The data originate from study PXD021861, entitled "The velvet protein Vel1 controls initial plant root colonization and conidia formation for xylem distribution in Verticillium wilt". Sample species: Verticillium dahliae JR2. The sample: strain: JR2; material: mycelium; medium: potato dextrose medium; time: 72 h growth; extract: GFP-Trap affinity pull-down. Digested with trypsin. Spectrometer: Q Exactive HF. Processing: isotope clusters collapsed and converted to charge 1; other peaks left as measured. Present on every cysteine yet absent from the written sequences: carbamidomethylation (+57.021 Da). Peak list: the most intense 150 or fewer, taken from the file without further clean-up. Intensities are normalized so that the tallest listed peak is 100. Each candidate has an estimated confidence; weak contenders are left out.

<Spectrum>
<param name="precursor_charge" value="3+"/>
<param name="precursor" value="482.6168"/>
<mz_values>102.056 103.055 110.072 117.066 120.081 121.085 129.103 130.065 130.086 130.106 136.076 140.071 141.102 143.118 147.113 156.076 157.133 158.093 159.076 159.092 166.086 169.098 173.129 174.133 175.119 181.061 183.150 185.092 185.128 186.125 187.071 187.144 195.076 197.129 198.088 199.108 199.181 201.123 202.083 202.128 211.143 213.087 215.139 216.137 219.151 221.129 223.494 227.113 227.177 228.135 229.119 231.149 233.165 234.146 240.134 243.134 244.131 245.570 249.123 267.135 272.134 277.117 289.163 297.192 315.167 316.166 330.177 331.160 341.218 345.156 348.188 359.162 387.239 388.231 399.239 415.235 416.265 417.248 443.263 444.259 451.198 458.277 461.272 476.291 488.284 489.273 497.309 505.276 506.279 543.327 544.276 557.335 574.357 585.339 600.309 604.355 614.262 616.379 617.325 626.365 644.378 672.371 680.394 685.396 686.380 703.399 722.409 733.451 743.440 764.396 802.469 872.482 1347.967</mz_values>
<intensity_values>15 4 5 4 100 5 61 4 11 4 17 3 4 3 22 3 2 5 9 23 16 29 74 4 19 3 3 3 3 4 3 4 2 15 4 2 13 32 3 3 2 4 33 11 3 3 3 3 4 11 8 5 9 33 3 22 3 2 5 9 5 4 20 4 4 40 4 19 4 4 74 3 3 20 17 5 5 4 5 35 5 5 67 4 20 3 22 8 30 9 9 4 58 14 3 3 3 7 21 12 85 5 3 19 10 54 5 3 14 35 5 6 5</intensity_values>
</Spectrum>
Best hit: SLKPAFVEIINSK 99%
Matched intensity: 69%
Bonds covered: 9 of 12
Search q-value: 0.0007
Source protein: Triosephosphate isomerase (BJF96_g1677, A0A2J8EY50)
Residues: 234-246
Species: Verticillium dahliae
Measured neutral mass: 1444.829 Da
Ion assignments: y1+ (147.113) | y2+ (234.146) | y3+ (348.188) | y4+ (461.272) | y5+ (574.357) | y6+ (703.399) | y7+ (802.469) | b2+ (201.123) | b5+ (497.309) | b6+ (644.378) | b7+ (743.440) | b8+ (872.482) | y1-H2O+ (129.103) | y1-NH3+ (130.086) | y2-H2O+ (216.137) | y3-H2O+ (330.177) | y3-NH3+ (331.160) | y3-NH3++ (166.086) | y4-H2O+ (443.263) | y5-NH3+ (557.335) | y6-H2O+ (685.396) | b6-H2O+ (626.365) | a2+ (173.129) | a6+ (616.379) | internal PA-CO (141.102) | internal PA (169.098) | internal II-CO (199.181) | internal NS (202.083) | internal EI-CO (215.139) | internal II (227.177) | internal IN (228.135) | internal VE (229.119) | internal EI (243.134) | internal KPA (297.192) | internal INS (315.167) | internal PAF (316.166) | internal IIN (341.218) | internal PAFV (415.235) | internal KPAF (444.259) | internal FVEI (489.273) | internal PAFVE (544.276) | imm. E (102.056) | imm. F (120.081) | imm. F M+1 (121.085) | y1-H2O+ M+1 (130.106) | a2+ M+1 (174.133) | b2+ M+1 (202.128)